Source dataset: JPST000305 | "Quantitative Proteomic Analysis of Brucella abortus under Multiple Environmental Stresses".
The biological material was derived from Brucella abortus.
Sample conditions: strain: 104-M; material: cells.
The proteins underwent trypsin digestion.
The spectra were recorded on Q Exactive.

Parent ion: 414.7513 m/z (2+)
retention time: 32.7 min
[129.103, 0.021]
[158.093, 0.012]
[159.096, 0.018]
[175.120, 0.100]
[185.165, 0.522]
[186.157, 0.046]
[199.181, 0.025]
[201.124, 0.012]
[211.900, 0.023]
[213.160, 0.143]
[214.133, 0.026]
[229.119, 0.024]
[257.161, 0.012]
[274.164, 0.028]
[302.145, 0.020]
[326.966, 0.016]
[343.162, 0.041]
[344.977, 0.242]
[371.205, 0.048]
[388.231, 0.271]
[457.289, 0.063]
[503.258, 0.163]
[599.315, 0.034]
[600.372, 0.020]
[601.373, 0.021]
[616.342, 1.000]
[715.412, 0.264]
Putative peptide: IVLDNVR
Confidence: almost certain
Alternatives: none
Modified residues: none
Elemental formula: C36H65N11O11
Calculated monoisotopic mass: 827.4865 Da
Backbone bonds with an ion: 5 of 6
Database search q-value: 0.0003
Organism: Brucella abortus
Neutral mass: 827.488 Da
Stretches of unproven order: N5-V6
Labelled peaks:
- 158.093: y1-17
- 175.120: y1
- 185.165: a2
- 201.124: LD-28 internal
- 213.160: b2
- 229.119: LD internal
- 257.161: y2-17
- 343.162: LDN internal
- 371.205: y3-17
- 388.231: y3
- 503.258: y4
- 599.315: y5-17
- 616.342: y5
- 715.412: y6